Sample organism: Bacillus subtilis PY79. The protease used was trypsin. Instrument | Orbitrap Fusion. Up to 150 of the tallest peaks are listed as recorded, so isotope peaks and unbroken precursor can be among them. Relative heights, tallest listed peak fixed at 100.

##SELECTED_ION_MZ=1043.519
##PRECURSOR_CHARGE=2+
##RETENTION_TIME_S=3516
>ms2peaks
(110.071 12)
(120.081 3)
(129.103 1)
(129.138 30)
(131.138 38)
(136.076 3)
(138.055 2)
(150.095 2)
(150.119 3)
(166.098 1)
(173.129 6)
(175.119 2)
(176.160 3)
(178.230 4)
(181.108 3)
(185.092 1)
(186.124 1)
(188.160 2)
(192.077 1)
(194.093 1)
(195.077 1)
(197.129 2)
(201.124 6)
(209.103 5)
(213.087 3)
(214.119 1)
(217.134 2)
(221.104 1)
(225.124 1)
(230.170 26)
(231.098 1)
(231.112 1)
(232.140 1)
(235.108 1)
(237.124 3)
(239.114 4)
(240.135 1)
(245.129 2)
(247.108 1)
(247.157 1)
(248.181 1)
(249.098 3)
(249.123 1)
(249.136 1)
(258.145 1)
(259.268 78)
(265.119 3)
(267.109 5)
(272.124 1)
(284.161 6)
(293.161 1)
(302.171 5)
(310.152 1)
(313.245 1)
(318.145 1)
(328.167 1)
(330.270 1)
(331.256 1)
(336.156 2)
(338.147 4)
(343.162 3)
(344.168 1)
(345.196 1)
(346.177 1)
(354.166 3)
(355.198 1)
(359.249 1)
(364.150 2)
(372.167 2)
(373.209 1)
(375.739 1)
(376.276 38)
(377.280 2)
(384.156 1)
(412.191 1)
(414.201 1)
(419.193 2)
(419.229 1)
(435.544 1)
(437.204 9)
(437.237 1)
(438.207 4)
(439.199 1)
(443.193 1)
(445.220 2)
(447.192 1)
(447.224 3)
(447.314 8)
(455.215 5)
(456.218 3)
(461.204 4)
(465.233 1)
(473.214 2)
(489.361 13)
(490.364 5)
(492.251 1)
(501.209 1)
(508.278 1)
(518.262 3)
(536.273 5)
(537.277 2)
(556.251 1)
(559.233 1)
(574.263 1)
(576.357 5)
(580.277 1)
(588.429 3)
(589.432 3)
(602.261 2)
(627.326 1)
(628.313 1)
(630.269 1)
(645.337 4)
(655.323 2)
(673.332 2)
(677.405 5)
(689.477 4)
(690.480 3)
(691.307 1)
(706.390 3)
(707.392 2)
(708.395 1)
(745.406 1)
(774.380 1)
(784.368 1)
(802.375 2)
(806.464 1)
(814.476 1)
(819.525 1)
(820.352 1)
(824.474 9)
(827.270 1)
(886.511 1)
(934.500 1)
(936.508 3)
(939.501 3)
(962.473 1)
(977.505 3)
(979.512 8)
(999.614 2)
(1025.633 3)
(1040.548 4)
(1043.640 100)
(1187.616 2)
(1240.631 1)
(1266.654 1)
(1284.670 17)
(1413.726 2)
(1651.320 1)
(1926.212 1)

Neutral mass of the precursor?
The value is 2085.023 Da, the product of (m/z − 1.00728) and 2.

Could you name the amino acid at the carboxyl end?
Lysine [K].

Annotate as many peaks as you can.
H immonium 110.071 | F immonium 120.081 | reporter 129.138 | reporter 131.138 | Y immonium 136.076 | a2 173.129 | b2 201.124 | cleaved tag 230.170 | b3-18 284.161 | b3 302.171 | internal TYA-18 318.145 | internal PFT-18 328.167 | internal TYA 336.156 | internal AHE 338.147 | internal PFT 346.177 | y1-17 359.249 | internal FTD 364.150 | internal YAH 372.167 | y1 376.276 | y1 M+1 377.280 | a4 437.237 | b4-18 447.224 | y2 447.314 | internal PFTD 461.204 | b4 465.233 | internal TYAH 473.214 | internal YAHE 501.209 | a5 508.278 | b5-18 518.262 | b5 536.273 | b5 M+1 537.277 | y3 576.357 | a6 645.337 | b6-18 655.323 | b6 673.332 | y4 677.405 | a7 774.380 | b7-18 784.368 | b7 802.375 | y5-18 806.464 | y5 824.474 | y6 939.501 | y7 1040.548 | y8 1187.616 | y9-18 1266.654 | y9 1284.670

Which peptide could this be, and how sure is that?
1. TVTYAHEPFTDFTEAK(tmt) (99%)

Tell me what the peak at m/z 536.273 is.
m/z 536.273 corresponds to b5, i.e. the first 5 residues (TVTYA), charge 1+.